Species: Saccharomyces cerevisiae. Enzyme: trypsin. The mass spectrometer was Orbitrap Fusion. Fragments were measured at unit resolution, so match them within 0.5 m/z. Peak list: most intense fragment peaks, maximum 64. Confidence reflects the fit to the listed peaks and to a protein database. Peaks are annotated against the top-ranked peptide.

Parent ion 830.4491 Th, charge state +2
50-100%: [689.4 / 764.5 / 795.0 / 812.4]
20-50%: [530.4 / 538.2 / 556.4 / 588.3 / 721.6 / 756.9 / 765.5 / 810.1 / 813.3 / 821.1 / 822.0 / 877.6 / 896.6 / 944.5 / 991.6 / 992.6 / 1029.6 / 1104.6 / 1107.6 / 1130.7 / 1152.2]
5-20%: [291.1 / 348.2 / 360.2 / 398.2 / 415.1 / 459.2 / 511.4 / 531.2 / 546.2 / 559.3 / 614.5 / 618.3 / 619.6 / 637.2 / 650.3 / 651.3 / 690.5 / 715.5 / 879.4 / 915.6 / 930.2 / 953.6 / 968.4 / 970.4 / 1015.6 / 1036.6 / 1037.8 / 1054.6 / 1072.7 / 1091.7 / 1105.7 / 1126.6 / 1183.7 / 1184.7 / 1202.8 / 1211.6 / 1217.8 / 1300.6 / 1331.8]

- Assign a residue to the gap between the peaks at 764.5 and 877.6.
  For a gap of 113.1, the match is leucine or isoleucine (L/I), with residue mass 113.1.

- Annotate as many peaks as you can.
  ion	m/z
y3 +SKN	348.2
y6 +NST	650.3
y7 +N	764.5
y8 +I	877.6
y9 +N	991.6
y10 +L	1104.6
y11 +I	1217.8
b5	556.4
b8 +LNI	896.6
b10-NH3	1107.6
a11	1183.7
y9 M+1	992.6
y10 M+1	1105.7

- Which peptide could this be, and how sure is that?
  LSEIILNINNSTSKN (99%)

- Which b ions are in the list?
  b5 and b8.

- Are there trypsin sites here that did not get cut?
  Missed after K14; count 1.